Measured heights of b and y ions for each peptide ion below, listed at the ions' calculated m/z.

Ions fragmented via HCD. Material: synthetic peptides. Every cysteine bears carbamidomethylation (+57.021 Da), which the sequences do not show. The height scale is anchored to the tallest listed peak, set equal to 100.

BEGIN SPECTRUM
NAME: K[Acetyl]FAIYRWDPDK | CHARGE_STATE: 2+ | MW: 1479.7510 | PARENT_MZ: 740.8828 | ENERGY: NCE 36
peak,MZ,Intensity,annotation
1,147.113,26,y1
2,262.140,29,y2
3,318.181,31,b2
4,359.193,63,y3
5,389.218,47,b3
6,474.219,2,y4
7,502.302,5,b4
8,582.296,1,y9^2
9,660.299,1,y5
10,816.400,5,y6
11,821.467,11,b6
12,979.463,17,y7
13,1007.546,2,b7
14,1092.547,14,y8
15,1122.573,100,b8
16,1163.584,38,y9
17,1310.653,15,y10
18,1334.653,11,b10
END SPECTRUM

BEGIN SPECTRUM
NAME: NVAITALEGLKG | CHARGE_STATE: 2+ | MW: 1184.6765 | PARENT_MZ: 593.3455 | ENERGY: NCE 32
peak,MZ,Intensity,annotation
1,204.134,13,y2
2,214.119,90,b2
3,285.156,59,b3
4,317.218,1,y3
5,374.240,18,y4
6,398.240,4,b4
7,499.287,1,b5
8,503.282,13,y5
9,570.325,1,b6
10,616.366,12,y6
11,687.404,16,y7
12,788.451,52,y8
13,901.535,34,y9
14,972.572,100,y10
END SPECTRUM

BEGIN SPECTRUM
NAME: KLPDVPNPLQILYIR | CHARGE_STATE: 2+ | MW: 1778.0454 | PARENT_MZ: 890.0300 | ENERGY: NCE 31
peak,MZ,Intensity,annotation
1,175.119,4,y1
2,242.186,4,b2
3,288.203,2,y2
4,451.266,4,y3
5,454.266,4,b4
6,508.319,5,y8^2
7,553.334,6,b5
8,564.350,5,y4
9,565.340,2,y9^2
10,613.866,18,y10^2
11,663.401,7,y11^2
12,677.434,5,y5
13,764.430,1,b7
14,769.440,21,y13^2
15,805.493,5,y6
16,825.983,4,y14^2
17,918.577,2,y7
18,1015.630,28,y8
19,1129.673,8,y9
20,1226.726,100,y10
21,1325.794,11,y11
22,1440.821,4,y12
23,1537.874,26,y13
24,1650.958,2,y14
END SPECTRUM

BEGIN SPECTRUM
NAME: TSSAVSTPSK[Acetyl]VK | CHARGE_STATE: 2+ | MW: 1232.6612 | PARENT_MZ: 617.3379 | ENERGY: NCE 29
peak,MZ,Intensity,annotation
1,147.113,7,y1
2,189.087,12,b2
3,246.181,3,y2
4,276.119,6,b3
5,347.156,18,b4
6,446.225,8,b5
7,600.372,48,y5
8,701.419,22,y6
9,788.451,100,y7
10,887.520,36,y8
11,958.557,16,y9
12,1045.589,18,y10
13,1132.621,1,y11
END SPECTRUM

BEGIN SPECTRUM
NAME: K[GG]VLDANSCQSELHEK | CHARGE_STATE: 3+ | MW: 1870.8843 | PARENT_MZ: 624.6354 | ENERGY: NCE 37
peak,MZ,Intensity,annotation
1,147.113,57,y1
2,276.155,29,y2
3,342.214,23,b2
4,413.214,100,y3
5,421.722,20,b7^2
6,455.298,29,b3
7,526.298,37,y4
8,559.251,10,y9^2
9,570.325,20,b4
10,641.362,41,b5
11,655.341,22,y5
12,709.304,11,y12^2
13,742.373,76,y6
14,755.405,17,b6
15,870.432,21,y7
16,1030.462,27,y8
17,1117.494,15,y9
END SPECTRUM

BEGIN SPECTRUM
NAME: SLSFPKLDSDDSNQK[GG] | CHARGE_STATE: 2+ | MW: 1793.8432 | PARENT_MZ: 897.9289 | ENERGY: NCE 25
peak,MZ,Intensity,annotation
1,201.123,21,b2
2,261.156,100,y1
3,288.155,23,b3
4,389.214,38,y2
5,435.224,4,b4
6,454.191,6,y7^2
7,503.257,17,y3
8,590.289,15,y4
9,660.372,3,b6
10,680.821,50,y11^2
11,703.825,4,b13^2
12,705.316,13,y5
13,754.355,28,y12^2
14,767.855,11,b14^2
15,773.456,17,b7
16,797.871,47,y13^2
17,854.413,6,y14^2
18,888.483,30,b8
19,907.375,16,y7
20,975.515,4,b9
21,1022.402,15,y8
22,1090.542,17,b10
23,1135.486,8,y9
24,1205.568,34,b11
25,1263.581,5,y10
26,1292.600,14,b12
27,1360.634,51,y11
28,1406.643,28,b13
29,1507.702,4,y12
30,1534.702,41,b14
31,1594.734,7,y13
END SPECTRUM

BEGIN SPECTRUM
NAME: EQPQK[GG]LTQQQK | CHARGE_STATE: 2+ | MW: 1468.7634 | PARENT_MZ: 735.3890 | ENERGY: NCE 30
peak,MZ,Intensity,annotation
1,147.113,2,y1
2,258.108,14,b2
3,275.171,5,y2
4,403.230,3,y3
5,531.289,3,y4
6,606.838,100,y9^2
7,632.336,15,y5
8,745.420,13,y6
9,987.558,12,y7
10,1115.617,3,y8
11,1212.670,26,y9
END SPECTRUM

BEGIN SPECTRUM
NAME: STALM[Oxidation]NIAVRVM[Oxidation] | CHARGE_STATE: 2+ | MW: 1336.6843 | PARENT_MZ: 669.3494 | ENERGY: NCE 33
peak,MZ,Intensity,annotation
1,166.053,8,y1
2,189.087,10,b2
3,260.124,29,b3
4,265.122,9,y2
5,373.208,11,b4
6,421.223,40,y3
7,483.249,4,y8^2
8,520.291,24,y4
9,539.791,3,y9^2
10,591.328,100,y5
11,634.286,2,b6
12,704.412,24,y6
13,747.371,3,b7
14,818.455,54,y7
15,965.491,29,y8
16,1073.577,2,b10
17,1078.575,6,y9
18,1149.612,3,y10
END SPECTRUM

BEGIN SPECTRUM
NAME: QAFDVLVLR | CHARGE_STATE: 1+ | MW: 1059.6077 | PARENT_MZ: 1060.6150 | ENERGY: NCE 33
peak,MZ,Intensity,annotation
1,175.119,19,y1
2,288.203,4,y2
3,462.198,3,b4
4,500.355,5,y4
5,561.267,7,b5
6,599.424,100,y5
7,674.351,11,b6
8,714.451,3,y6
9,773.419,8,b7
10,861.519,1,y7
11,886.503,5,b8
12,932.556,2,y8
END SPECTRUM